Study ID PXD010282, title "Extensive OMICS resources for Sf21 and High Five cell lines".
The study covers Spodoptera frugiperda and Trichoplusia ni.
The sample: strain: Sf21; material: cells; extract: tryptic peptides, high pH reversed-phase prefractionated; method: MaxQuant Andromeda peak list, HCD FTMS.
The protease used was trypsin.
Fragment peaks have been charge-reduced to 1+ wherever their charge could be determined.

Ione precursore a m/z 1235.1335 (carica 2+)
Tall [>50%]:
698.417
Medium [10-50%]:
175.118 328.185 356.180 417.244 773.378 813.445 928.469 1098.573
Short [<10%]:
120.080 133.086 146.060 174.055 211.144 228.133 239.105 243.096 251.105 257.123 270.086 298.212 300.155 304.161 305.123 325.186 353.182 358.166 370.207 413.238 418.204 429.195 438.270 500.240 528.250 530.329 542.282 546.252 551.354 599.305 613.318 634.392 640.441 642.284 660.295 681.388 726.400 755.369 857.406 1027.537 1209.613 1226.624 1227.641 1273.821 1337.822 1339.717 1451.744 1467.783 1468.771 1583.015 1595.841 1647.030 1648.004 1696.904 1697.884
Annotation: y1 (175.118) | int NI (228.133) | int QQ (257.123) | int ALL (298.212) | y2 (304.161) | b3 (328.185) | int QQL (370.207) | y3 (417.244) | b4-H2O (528.250) | y4 (530.329) | b4 (546.252) | b5-H2O (642.284) | b5 (660.295) | y6-NH3 (681.388) | y6 (698.417) | b6-H2O (755.369) | b6 (773.378) | y7 (813.445) | b7-NH3 (857.406) | y8 (928.469) | y9 (1027.537) | y10 (1098.573) | y11-NH3 (1209.613) | y11 (1226.624) | y12 (1339.717) | y13 (1467.783) | y14 (1595.841)
Match: VDIW[Dioxidation]NITQQLQAVDDPALLER
Estimated confidence: probable, 90%
Modified residues: dioxidation on W4
Molecular formula: C108H173N29O37
Precursor mass error: -0.9 ppm
Backbone bonds with an ion: 17 of 20
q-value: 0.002
Protein match: Glutamate-rich WD repeat-containing protein 1 (LOC118272606, A0A2H1WZA0)
Organism: Spodoptera frugiperda
Measured neutral mass: 2468.252 Da
Order not fixed by the main ion series: V1-I3, P16-A17